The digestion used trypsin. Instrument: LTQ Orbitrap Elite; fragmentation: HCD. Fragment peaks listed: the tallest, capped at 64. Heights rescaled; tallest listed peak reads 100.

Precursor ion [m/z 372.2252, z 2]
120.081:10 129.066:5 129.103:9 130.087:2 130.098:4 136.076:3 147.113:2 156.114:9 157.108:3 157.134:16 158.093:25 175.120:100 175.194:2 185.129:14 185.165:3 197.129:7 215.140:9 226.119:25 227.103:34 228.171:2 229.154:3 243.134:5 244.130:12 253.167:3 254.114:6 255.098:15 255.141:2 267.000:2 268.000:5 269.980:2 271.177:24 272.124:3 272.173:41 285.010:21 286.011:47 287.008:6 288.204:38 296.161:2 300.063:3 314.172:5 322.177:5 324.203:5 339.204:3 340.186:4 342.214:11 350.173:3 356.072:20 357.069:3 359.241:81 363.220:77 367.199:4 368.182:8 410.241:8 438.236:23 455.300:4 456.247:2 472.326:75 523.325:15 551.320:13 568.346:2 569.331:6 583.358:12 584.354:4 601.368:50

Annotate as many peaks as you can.
175.120: y1 +R, 288.204: y2 +L, 359.241: y3 +A, 472.326: y4 +L, 601.368: y5 +E, 272.124: b3 +AAE, 456.247: b5 +LA, 569.331: b6 +L, 157.108: y1-H2O, 158.093: y1-NH3, 271.177: y2-NH3, 342.214: y3-NH3, 455.300: y4-NH3, 583.358: y5-H2O, 254.114: b3-H2O, 367.199: b4-H2O, 438.236: b5-H2O, 551.320: b6-H2O, 244.130: a3, 363.220: p-H2O++, 157.134: LA-CO internal, 185.129: LA internal, 215.140: EL-CO internal, 243.134: EL internal, 296.161: AEL-H2O internal, 314.172: AEL internal

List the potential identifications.
AAELALR (prob. 0.99)

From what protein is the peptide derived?
Double-stranded RNA-specific editase B2 (ADARB2, Q9NS39), residues 181 to 187.